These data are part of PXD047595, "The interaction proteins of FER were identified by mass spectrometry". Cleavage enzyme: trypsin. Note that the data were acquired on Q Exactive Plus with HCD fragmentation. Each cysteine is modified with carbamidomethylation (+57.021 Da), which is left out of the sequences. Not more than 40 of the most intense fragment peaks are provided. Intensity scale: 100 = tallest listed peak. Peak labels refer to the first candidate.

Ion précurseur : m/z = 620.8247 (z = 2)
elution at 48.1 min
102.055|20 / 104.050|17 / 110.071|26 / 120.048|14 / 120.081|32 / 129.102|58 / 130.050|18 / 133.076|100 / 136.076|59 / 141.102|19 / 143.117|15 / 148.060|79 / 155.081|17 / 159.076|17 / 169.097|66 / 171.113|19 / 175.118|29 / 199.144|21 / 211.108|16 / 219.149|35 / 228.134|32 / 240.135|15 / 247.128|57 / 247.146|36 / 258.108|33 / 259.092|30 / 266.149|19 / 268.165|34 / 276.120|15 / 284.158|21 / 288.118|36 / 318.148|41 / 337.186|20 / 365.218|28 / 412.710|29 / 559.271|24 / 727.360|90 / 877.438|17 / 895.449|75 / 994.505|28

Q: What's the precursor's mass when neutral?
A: The neutral mass is 1239.635 Da, from (m/z − 1.00728) × 2.

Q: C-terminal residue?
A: Glutamate, E.

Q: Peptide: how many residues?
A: Residues: 12.

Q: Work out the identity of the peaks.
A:
m/z 148.060: y1
m/z 247.128: y2
m/z 559.271: b5
m/z 727.360: b7
m/z 412.710: b8++
m/z 895.449: b9
m/z 130.050: y1-H2O
m/z 240.135: b2-H2O
m/z 877.438: b9-H2O
m/z 266.149: int PAP
m/z 268.165: int PAV
m/z 337.186: int PAPA
m/z 102.055: imm(E)

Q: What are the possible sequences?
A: KEEATPAPAVVE, 0.99

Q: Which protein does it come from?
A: Plasma membrane-associated cation-binding protein 1 (PCAP1, Q96262), residues 194 to 205; number of other genes with the same peptide: 3.

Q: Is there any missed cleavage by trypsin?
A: 1 left uncut: after K1.

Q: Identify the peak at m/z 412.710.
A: Ion: b8++. m/z: 412.710. Corresponds to the first 8 residues (KEEATPAP), charge 2+.